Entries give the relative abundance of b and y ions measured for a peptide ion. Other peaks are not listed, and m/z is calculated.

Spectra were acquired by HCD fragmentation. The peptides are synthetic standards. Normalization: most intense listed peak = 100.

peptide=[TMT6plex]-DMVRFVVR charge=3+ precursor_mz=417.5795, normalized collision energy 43
#1 175.119=71 y1
#2 274.187=15 y2
#3 338.716=2 y5++
#4 345.197=100 b1
#5 366.207=38 b4++
#6 373.256=14 y3
#7 453.771=8 y7++
#8 476.238=42 b2
#9 489.276=2 b6++
#10 520.324=23 y4
#11 575.306=13 b3

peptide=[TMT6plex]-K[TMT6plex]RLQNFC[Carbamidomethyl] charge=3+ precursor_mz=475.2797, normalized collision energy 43
#1 179.048=100 y1
#2 294.218=17 b1++
#3 326.117=12 y2
#4 372.268=14 b2++
#5 428.810=40 b3++
#6 492.840=21 b4++
#7 549.861=49 b5++
#8 587.428=6 b1
#9 623.395=3 b6++

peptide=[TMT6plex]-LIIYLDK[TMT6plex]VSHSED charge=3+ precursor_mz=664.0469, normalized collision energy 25
#1 350.119=10 y3
#2 487.178=38 y4
#3 515.772=27 y7++
#4 573.285=13 y8++
#5 574.210=37 y5
#6 659.431=43 b7++
#7 708.965=100 b8++
#8 752.481=98 b9++
#9 821.011=51 b10++
#10 864.527=11 b11++
#11 960.597=21 b6

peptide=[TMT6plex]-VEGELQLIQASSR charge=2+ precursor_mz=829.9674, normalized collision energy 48
#1 175.119=43 y1
#2 262.151=12 y2
#3 329.239=37 b1
#4 349.183=8 y3
#5 420.220=11 y4
#6 458.281=31 b2
#7 515.303=23 b3
#8 548.279=8 y5
#9 644.345=100 b4
#10 661.363=6 y6
#11 757.429=37 b5
#12 774.447=14 y7
#13 885.488=41 b6
#14 902.505=2 y8
#15 998.572=6 b7
#16 1015.589=4 y9
#17 1111.656=1 b8
#18 1201.654=4 y11
#19 1330.696=1 y12
#20 1484.816=1 b12

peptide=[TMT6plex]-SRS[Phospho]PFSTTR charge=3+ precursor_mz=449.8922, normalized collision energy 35
#1 175.119=32 y1
#2 237.155=51 b2++
#3 276.167=5 y2
#4 306.161=4 y5++
#5 317.202=3 b1
#6 320.654=96 b3++
#7 354.687=8 y6++
#8 377.214=12 y3
#9 442.715=6 b5++
#10 464.246=50 y4
#11 611.315=17 y5
#12 708.367=100 y6